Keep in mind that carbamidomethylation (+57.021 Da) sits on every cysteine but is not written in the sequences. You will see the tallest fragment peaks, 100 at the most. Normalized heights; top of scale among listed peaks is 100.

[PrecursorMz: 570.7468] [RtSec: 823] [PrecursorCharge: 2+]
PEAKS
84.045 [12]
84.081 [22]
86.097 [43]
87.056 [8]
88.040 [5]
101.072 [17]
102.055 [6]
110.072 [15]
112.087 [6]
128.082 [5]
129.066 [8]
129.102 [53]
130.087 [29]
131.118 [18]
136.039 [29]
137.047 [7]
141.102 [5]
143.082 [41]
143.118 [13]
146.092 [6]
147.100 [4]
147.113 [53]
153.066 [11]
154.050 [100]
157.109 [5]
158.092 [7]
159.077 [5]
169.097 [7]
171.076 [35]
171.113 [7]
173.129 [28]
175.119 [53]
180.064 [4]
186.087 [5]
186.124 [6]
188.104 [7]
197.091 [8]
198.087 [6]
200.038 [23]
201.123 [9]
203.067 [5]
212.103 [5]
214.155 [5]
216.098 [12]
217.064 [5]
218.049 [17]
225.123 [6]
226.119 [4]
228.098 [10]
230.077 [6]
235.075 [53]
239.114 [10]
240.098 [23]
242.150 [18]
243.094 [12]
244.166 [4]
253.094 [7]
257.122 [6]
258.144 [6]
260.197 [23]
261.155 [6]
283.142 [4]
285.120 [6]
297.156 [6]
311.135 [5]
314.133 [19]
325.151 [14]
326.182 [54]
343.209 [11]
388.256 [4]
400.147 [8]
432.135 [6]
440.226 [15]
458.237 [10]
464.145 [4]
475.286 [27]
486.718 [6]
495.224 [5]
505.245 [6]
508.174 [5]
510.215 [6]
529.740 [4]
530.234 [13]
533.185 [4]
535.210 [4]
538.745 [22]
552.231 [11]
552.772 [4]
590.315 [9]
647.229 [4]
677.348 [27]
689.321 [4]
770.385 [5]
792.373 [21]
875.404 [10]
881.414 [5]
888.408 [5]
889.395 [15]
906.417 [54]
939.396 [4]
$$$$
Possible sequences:
1. SM(+15.99)NDSDSQLK (99%)
Chemical formula: C43H73N13O21S
Calculated mass: 1139.4765 Da
Error: +2.3 ppm
Share of listed intensity explained: 40%
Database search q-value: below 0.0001
Protein: V-type proton ATPase 116 kDa subunit a 2 (vha-5, G5EEK9)
Taxon: Caenorhabditis elegans
Measured neutral mass: 1139.479 Da
Matched peaks: 906.42 y8, 235.08 b2, 129.10 y1-H2O, 147.11 y1, 86.10 imm(L/I), 171.08 b2-CH4SO, 130.09 y1-NH3, 475.29 y4, 677.35 y6, 260.20 y2, 84.08 imm(K-NH3), 538.75 precursor-CH4SO^2, 792.37 y7, 101.07 imm(Q), 889.40 y8-NH3, 84.05 imm(Q-NH3), 590.32 y5, 400.15 b4-CH4SO, 87.06 imm(N), 285.12 b3-CH4SO, 432.14 int. NDSD, 888.41 y8-H2O, 88.04 imm(D), 217.06 b2-H2O, 464.15 b4, 388.26 y3

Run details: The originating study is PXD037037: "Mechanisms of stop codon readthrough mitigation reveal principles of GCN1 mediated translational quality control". The study's record names Caenorhabditis elegans and Homo sapiens. Cleaved with trypsin. Data were collected with HCD fragmentation on Q Exactive HF.